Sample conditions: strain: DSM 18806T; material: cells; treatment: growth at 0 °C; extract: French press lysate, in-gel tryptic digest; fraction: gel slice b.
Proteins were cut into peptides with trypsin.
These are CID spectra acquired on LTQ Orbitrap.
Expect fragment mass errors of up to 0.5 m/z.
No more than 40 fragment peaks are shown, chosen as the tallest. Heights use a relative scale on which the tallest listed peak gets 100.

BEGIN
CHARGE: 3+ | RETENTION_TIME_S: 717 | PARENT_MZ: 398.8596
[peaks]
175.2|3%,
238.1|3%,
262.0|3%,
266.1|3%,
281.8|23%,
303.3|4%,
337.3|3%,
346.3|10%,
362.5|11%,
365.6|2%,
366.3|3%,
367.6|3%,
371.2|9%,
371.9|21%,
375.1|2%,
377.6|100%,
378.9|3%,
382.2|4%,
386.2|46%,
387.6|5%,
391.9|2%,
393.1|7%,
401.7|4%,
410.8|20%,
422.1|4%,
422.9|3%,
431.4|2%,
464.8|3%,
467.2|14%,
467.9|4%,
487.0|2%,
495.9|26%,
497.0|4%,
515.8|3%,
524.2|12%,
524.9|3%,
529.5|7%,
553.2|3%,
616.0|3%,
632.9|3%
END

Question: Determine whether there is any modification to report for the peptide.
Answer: Yes, list oxidation on M1.

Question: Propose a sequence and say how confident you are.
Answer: M[Oxidation]NLEEMKQR
Certainty: high
Not ruled out: none

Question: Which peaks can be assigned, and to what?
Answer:
175.2 → y1
262.0 → b2
281.8 → y4²⁺
303.3 → y2
346.3 → y5²⁺
375.1 → b3
410.8 → y6²⁺
467.2 → y7²⁺
524.2 → y8²⁺

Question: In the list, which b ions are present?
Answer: b2 and b3.

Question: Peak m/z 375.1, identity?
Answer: For m/z 375.1, the assignment is b3: the first 3 residues (MNL), charge 1+.